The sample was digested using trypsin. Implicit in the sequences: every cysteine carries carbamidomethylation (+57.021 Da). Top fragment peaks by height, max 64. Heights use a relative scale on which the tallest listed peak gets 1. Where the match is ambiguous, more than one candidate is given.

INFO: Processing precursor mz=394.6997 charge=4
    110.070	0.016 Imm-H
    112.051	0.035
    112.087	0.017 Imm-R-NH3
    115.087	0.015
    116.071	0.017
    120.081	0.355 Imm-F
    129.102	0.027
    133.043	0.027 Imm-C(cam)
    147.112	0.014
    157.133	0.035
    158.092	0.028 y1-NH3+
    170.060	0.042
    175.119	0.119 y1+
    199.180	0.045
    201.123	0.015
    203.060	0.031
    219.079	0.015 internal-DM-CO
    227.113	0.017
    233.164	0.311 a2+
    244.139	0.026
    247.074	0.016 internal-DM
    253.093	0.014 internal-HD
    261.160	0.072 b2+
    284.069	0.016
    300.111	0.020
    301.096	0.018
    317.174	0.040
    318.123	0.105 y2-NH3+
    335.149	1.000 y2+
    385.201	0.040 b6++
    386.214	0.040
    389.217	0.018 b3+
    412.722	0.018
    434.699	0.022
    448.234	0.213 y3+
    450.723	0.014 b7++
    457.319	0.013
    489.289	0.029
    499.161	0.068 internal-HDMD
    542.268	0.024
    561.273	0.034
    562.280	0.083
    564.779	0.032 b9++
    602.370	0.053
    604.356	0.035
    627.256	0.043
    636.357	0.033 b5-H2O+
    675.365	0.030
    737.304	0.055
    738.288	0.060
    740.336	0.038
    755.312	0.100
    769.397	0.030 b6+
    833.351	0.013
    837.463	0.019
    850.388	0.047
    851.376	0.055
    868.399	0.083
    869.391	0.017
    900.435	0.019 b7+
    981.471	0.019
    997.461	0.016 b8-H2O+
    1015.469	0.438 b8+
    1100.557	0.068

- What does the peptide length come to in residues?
  The peptide has 12 residues.

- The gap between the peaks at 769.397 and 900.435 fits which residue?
  The gap comes to 131.038. The residue that fits is methionine (M), residue mass 131.040.

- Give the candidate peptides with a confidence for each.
  1. FLQKHDMDLICR (99%)

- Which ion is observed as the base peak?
  What appears at m/z 335.149 is y2+, namely the last 2 residues (CR), charge 1+.